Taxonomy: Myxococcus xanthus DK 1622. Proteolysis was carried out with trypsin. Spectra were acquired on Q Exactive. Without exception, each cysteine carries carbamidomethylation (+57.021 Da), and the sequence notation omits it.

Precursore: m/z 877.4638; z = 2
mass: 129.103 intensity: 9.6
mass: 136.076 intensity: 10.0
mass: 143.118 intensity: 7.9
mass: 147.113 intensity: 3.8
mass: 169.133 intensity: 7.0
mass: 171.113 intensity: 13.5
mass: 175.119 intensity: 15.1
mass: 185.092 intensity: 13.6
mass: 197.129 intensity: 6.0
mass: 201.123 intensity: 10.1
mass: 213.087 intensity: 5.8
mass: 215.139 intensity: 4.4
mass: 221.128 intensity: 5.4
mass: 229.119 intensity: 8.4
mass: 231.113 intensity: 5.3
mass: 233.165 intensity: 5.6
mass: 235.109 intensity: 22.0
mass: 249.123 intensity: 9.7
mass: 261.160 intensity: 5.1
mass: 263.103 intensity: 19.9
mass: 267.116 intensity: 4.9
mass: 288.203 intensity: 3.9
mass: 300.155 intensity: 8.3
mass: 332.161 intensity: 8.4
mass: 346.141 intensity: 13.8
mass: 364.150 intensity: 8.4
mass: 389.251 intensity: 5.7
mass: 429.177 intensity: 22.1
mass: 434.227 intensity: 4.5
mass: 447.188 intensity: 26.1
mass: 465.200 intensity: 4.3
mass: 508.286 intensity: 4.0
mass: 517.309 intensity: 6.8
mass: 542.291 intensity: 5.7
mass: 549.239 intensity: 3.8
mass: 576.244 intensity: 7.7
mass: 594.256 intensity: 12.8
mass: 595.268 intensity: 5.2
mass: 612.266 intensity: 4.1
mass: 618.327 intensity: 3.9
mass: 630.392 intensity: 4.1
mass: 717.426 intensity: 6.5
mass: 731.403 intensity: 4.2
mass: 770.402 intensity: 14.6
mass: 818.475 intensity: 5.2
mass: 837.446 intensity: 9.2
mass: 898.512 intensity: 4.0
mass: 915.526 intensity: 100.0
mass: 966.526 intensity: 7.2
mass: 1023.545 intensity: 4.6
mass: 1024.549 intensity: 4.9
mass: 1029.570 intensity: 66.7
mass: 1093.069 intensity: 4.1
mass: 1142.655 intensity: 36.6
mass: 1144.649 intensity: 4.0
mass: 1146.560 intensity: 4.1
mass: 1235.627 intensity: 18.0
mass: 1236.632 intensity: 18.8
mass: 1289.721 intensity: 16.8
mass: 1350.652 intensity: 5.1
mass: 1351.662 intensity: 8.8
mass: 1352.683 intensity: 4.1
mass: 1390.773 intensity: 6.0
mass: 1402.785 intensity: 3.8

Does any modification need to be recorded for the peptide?
No reportable modification.

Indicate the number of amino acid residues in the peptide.
It has 15 residues.

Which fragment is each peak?
175.119 [y_1] | 197.129 [TL-H2O internal] | 201.123 [SL internal] | 215.139 [TL internal] | 221.128 [FT-CO internal] | 231.113 [FT-H2O internal] | 233.165 [FL-CO internal] | 235.109 [a_2] | 249.123 [FT internal] | 261.160 [FL internal] | 263.103 [b_2] | 288.203 [y_2] | 346.141 [b_3-H2O] | 364.150 [b_3] | 389.251 [y_3] | 447.188 [b_4-H2O] | 465.200 [b_4] | 517.309 [y_4] | 594.256 [b_5-H2O] | 612.266 [b_5] | 630.392 [y_5] | 717.426 [y_6] | 818.475 [y_7] | 915.526 [y_8] | 1029.570 [y_9] | 1142.655 [y_10] | 1289.721 [y_11] | 1390.773 [y_12]

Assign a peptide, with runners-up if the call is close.
DFTTFLNPTSLQTLR
Conf.: almost certain
Looks chimeric with: KQDAVLDPVLTVDPDSVSLEVFSR (3+), giving 508.286 [y_4] | 542.291 [b_5] | 770.402 [b_7] | 837.446 [y_7] | 966.526 [b_9] | 1023.545 [y_9] | 1235.627 [y_11] | 1350.652 [y_12]